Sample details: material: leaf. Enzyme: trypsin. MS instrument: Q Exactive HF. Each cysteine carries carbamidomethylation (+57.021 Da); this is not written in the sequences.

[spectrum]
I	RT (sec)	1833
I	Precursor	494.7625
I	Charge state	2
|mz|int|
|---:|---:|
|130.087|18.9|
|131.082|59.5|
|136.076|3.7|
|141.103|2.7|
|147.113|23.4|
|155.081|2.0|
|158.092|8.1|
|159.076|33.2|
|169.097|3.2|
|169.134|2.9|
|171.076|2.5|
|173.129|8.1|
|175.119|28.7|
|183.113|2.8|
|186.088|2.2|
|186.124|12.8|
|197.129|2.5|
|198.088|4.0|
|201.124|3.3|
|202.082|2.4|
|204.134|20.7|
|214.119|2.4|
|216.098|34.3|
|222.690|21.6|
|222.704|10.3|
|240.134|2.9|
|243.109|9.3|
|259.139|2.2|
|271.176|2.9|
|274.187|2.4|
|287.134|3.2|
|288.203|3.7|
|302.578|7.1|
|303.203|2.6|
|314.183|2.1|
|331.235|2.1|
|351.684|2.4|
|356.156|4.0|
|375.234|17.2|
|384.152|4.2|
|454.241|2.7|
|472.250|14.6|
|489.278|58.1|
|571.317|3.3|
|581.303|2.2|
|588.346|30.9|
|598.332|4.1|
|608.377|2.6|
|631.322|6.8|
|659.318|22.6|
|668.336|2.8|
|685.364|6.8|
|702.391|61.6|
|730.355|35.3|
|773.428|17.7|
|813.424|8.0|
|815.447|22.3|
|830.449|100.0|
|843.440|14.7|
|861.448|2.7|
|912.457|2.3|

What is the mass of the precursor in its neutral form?
The neutral mass is 987.510 Da, from (m/z − 1.00728) × 2.

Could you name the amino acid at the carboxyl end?
Arginine (R).

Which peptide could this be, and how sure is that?
SAGANVNSLR (0.99)

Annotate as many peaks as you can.
  131.082 a2
  158.092 y1-NH3
  159.076 b2
  173.129 internal SL-CO
  175.119 y1
  183.113 internal SL-H2O
  186.088 internal AN
  186.124 internal NV-CO
  198.088 b3-H2O
  201.124 internal SL
  202.082 internal NS
  214.119 internal NV
  216.098 b3
  243.109 internal GAN
  259.139 a4
  271.176 y2-NH3
  287.134 b4
  288.203 y2
  375.234 y3
  384.152 b5-NH3
  472.250 y4-NH3
  489.278 y4
  571.317 y5-NH3
  588.346 y5
  685.364 y6-NH3
  702.391 y6
  773.428 y7
  813.424 y8-NH3
  830.449 y8

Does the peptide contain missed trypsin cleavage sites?
No.

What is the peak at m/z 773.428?
What appears at m/z 773.428 is y7, namely the last 7 residues (ANVNSLR), charge 1+.